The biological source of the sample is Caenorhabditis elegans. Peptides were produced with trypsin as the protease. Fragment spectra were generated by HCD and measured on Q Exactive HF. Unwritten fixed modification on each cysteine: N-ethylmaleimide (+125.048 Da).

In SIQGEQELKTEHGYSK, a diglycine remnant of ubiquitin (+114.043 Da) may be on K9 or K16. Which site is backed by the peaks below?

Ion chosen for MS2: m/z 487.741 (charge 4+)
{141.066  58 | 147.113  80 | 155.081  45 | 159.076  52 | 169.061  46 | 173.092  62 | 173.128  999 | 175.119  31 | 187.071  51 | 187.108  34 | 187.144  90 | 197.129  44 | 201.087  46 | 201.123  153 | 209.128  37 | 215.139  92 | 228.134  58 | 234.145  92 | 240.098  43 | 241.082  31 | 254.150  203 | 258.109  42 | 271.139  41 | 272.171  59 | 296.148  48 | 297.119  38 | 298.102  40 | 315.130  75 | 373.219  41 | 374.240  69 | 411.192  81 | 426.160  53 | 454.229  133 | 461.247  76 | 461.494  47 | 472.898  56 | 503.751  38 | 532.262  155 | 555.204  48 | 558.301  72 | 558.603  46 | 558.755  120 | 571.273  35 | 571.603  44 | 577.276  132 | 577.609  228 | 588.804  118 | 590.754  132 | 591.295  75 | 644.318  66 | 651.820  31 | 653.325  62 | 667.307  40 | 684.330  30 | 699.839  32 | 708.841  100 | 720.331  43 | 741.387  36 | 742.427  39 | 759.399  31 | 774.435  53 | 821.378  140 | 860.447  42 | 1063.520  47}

The ion evidence from y2 at 234.145, y4 at 454.229 and y7 at 821.378 matches a modified K9 and not a modification on K16. Result: site K9, SIQGEQELK[+114.0429]TEHGYSK.

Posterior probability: 99%
Annotated peaks: y1 at 147.11, y2 at 234.15, y4 at 454.23, y5++ at 296.15, y6 at 720.33, y7 at 821.38, y7++ at 411.19, y8 at 1063.52, y8++ at 532.26, y9++ at 588.80, y10++ at 653.33, b2 at 201.12, y10-H2O++ at 644.32, y11-NH3++ at 708.84, a2 at 173.13, internal GE-CO at 159.08, internal GE-H2O at 169.06, internal GE at 187.07, internal EQ-H2O at 240.10, internal EQ at 258.11, internal QGE-H2O at 297.12, internal QGE at 315.13